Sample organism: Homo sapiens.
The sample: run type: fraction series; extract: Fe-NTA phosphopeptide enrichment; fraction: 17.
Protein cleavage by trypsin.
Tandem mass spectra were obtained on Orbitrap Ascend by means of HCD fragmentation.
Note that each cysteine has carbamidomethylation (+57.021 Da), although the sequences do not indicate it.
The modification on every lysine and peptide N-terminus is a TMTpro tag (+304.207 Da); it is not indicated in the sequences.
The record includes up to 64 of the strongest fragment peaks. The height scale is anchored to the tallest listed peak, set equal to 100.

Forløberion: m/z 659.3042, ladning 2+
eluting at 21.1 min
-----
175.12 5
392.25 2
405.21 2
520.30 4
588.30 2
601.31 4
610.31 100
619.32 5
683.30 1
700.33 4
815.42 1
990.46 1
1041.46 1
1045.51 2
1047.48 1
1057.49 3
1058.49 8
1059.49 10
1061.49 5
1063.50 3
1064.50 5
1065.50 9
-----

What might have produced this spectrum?
SQPS(ph)ETER (98%)

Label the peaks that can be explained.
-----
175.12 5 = y1
392.25 2 = b1
405.21 2 = y3
520.30 4 = b2
588.30 2 = ?
601.31 4 = ?
610.31 100 = parent-H3PO4²⁺
619.32 5 = ?
683.30 1 = ?
700.33 4 = y6-H3PO4
815.42 1 = b5-H3PO4
990.46 1 = ?
1041.46 1 = ?
1045.51 2 = b7-H3PO4
1047.48 1 = ?
1057.49 3 = ?
1058.49 8 = ?
1059.49 10 = ?
1061.49 5 = ?
1063.50 3 = ?
1064.50 5 = ?
1065.50 9 = ?
-----

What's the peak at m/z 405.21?
Peak m/z 405.21 -> y3: the last 3 residues (TER), charge 1+.

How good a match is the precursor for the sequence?
Compared with the calculated m/z (659.3040), the error amounts to +0.3 ppm.

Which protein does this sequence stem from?
Integrin alpha-3 (ITGA3, P26006), residues 1039 to 1046.